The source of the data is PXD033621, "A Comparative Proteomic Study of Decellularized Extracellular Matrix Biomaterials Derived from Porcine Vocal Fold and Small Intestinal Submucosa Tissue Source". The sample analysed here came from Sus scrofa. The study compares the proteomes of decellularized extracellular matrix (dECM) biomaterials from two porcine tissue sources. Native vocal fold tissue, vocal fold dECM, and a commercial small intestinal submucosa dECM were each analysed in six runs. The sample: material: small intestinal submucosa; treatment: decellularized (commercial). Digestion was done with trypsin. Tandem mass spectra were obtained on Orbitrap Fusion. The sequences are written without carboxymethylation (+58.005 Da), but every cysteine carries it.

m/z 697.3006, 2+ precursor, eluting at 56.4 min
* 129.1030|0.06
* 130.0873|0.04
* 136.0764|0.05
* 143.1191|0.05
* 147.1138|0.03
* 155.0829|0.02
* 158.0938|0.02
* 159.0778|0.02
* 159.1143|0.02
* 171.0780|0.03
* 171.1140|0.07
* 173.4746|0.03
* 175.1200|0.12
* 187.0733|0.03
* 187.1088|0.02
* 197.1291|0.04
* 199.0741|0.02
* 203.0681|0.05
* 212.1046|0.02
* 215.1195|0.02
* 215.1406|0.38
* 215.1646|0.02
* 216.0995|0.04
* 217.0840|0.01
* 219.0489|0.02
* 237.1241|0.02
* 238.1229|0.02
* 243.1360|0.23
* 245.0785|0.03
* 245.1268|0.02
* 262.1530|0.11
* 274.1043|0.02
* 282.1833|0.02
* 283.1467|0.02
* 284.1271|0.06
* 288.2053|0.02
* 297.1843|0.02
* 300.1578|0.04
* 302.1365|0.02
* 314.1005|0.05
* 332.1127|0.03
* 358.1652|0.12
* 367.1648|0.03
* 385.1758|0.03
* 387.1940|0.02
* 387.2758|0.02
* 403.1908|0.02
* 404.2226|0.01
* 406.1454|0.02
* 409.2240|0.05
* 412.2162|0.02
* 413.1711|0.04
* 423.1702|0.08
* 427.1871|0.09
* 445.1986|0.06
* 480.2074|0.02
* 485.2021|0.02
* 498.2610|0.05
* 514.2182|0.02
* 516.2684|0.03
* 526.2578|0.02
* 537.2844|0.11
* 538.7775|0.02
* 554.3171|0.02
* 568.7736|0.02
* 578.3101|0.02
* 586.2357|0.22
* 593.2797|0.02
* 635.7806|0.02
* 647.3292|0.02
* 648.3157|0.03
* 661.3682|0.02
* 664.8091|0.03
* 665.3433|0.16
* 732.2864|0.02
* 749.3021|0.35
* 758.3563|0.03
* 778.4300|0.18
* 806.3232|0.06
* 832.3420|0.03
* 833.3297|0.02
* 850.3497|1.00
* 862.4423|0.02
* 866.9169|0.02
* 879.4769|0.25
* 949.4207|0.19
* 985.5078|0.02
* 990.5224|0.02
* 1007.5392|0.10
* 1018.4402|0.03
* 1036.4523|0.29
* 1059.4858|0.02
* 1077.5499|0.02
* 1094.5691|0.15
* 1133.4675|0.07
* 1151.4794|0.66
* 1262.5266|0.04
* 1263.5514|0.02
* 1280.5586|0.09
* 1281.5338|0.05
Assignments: immonium Y 136.0764 | y1-NH3 158.0938 | int. SV-CO 159.1143 | y1 175.1200 | int. SV 187.1088 | int. DS 203.0681 | a2 215.1406 | int. ED-CO 217.0840 | b2 243.1360 | int. ED 245.0785 | y2-NH3 245.1268 | y2 262.1530 | int. DSV-H2O 284.1271 | int. DSV 302.1365 | int. EDS-H2O 314.1005 | int. EDS 332.1127 | b3 358.1652 | y3-NH3 406.1454 | y3 423.1702 | b4-H2O 427.1871 | b4 445.1986 | b5-H2O 526.2578 | y4 586.2357 | y5 749.3021 | y6-H2O 832.3420 | y6-NH3 833.3297 | y6 850.3497 | y7 949.4207 | y8-H2O 1018.4402 | y8 1036.4523 | y9-H2O 1133.4675 | y9 1151.4794
Candidate: LEDSVTYYCSR
Conf.: near certain
Other candidates: n/a
Chemical formula: C59H88N14O23S
Theoretical neutral mass: 1392.5867 Da
Matched intensity: 62%
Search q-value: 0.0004
Observed mass: 1392.587 Da
Probably co-isolated: LGESQTLQQFSR/2 at m/z 697.36, with b2 171.1140 | b3 300.1578 | b4 387.1940 | y3 409.2240 | y4 537.2844 | y5 665.3433 | y6 778.4300 | y7 879.4769 | b9 985.5078 | y8 1007.5392 | y9 1094.5691